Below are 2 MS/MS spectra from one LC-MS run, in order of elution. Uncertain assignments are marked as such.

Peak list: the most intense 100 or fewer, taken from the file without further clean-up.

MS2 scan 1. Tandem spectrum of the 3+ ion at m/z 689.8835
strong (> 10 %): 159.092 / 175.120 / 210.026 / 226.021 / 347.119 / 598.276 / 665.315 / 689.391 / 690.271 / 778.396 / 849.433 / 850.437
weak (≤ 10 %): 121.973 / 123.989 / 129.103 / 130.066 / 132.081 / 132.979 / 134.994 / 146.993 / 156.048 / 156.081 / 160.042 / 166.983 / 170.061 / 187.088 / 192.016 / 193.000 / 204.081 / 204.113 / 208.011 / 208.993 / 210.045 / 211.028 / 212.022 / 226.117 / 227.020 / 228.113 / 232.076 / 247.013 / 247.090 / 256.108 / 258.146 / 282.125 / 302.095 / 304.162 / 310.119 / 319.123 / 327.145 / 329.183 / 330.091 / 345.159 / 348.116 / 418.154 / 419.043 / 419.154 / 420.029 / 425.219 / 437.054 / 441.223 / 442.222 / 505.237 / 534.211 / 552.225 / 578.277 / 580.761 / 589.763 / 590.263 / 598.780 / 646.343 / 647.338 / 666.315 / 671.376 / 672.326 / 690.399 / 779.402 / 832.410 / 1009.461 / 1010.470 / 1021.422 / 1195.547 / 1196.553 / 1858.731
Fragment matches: none
Proposed peptide: no reliable match

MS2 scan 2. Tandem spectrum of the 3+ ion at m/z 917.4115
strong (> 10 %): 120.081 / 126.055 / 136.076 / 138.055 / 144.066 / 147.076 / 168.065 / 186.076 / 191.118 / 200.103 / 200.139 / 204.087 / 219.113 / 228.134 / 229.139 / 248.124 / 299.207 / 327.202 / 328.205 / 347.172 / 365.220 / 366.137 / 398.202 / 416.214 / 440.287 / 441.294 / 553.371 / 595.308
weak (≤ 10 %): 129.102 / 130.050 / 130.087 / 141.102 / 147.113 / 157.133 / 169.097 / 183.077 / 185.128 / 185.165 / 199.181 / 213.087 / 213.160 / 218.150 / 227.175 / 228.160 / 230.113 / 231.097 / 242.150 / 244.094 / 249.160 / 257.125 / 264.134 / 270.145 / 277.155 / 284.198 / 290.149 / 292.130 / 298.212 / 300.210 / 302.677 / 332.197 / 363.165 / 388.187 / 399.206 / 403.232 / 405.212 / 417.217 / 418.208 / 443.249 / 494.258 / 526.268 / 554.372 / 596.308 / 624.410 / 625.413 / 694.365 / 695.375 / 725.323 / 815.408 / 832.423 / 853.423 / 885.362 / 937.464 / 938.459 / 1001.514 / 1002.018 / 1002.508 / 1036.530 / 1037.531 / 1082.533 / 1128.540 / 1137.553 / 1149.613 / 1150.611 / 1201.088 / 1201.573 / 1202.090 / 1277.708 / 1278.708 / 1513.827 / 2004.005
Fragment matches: none
Proposed peptide: unassigned

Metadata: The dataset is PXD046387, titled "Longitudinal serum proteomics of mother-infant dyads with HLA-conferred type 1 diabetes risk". Organism(s): Homo sapiens. Protein digestion was performed with trypsin. Acquisition details: instrument Q Exactive HF, fragmentation HCD.